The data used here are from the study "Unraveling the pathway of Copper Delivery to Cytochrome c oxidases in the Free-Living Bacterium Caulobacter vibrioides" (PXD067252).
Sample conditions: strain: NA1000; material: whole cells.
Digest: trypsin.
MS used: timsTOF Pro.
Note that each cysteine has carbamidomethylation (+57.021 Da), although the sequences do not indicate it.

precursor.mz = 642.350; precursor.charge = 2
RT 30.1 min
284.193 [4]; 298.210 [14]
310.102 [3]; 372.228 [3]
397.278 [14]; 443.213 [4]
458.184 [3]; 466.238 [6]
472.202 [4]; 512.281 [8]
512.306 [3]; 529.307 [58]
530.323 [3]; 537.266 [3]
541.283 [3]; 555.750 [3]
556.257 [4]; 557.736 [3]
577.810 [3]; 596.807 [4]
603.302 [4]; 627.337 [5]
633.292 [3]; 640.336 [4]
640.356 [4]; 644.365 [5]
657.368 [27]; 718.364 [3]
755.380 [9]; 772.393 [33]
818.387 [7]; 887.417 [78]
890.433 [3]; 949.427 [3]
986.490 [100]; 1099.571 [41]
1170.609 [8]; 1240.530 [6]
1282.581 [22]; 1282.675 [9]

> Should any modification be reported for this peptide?
No, none.

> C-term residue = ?
R = arginine.

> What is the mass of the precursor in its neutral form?
Take the m/z, subtract 1.00728, multiply what remains by 2, and you get 1282.685 Da.

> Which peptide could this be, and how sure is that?
LAIVDDQPGVTR (almost certain)

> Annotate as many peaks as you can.
y9: 986.490
y8: 887.417
y5: 529.307
y10: 1099.571
y7: 772.393
y6: 657.368
b3: 298.210
b4: 397.278
b7: 755.380
y11: 1170.609
y5-17: 512.281
b6: 627.337
int(IVDD): 443.213
y6-17: 640.336
y10-18^2: 541.283
int(VDDQ): 458.184
b5: 512.306

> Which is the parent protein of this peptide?
GTPase Der (der, A0A0H3CA55), residues 27 to 38.